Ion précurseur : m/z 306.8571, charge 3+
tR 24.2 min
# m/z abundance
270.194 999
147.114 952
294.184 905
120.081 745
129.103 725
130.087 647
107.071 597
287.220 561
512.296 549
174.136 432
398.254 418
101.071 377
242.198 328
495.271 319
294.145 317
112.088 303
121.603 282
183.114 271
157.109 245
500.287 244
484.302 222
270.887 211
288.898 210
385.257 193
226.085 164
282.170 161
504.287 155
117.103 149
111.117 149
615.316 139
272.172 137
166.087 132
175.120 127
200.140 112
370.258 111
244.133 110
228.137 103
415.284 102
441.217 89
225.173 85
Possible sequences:
  RLQNIFK (almost certain, 98%)
Elemental formula: C42H71N13O10
Monoisotopic mass: 917.5447 Da
Explained intensity: 61%
Bonds covered: 5 of 6
Protein: Small ribosomal subunit protein mS45 (MRPS35, P53292)
Order taken from the database: R1-L2
What each peak is: y1 147.114 | y2 294.184 | b2 270.194 | b3 398.254 | b4 512.296 | y1-H2O 129.103 | y1-NH3 130.087 | y4-NH3 504.287 | b4-NH3 495.271 | a2 242.198 | a3 370.258 | a4 484.302 | internal-NI-CO 200.140 | internal-NI 228.137 | Imm-Q 101.071 | Imm-R-NH3 112.088 | Imm-F 120.081

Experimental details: The sample is from Saccharomyces cerevisiae. For digestion, trypsin was used. For these spectra the fragmentation method was HCD.